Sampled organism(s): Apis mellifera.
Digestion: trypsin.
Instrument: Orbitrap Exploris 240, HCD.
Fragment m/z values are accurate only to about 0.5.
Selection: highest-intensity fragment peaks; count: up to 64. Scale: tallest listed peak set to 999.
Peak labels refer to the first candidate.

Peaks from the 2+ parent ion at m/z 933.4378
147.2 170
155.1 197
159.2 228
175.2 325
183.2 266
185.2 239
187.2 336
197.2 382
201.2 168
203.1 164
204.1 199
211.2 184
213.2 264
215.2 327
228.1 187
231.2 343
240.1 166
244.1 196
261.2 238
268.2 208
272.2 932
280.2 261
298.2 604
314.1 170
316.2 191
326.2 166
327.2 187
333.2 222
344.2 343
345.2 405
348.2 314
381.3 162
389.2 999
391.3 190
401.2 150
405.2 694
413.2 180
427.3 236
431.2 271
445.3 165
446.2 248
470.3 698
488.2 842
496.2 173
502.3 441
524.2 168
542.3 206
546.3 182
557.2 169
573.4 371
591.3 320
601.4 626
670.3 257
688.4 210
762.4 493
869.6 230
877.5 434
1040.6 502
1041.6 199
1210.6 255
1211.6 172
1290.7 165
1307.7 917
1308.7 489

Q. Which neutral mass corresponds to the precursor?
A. Evaluating 2 × (m/z − 1.00728) gives 1864.861 Da.

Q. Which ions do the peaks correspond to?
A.
| m/z | ion |
|---|---|
| 147.2 | y1 +K |
| 204.1 | y2 +G |
| 348.2 | y4 +GS |
| 405.2 | y5 +G |
| 591.3 | y6 +W |
| 762.4 | y8 +GN |
| 877.5 | y9 +D |
| 1040.6 | y10 +Y |
| 1210.6 | y12 +GL |
| 1307.7 | y13 +P |
| 215.2 | b2 +LT |
| 316.2 | b3 +T |
| 445.3 | b4 +E |
| 573.4 | y6-H2O |
| 688.4 | y7-NH3 |
| 197.2 | b2-H2O |
| 298.2 | b3-H2O |
| 427.3 | b4-H2O |
| 542.3 | b5-NH3 |
| 187.2 | a2 |
| 159.2 | immonium W |
| 1041.6 | y10 isotope |
| 1211.6 | y12 isotope |
| 1308.7 | y13 isotope |

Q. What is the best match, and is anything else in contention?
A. {"LTTENPGLYDGNWGGSGK": 0.99}

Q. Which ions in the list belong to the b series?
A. b2, b3 and b4.

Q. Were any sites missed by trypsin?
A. Missed sites: 0.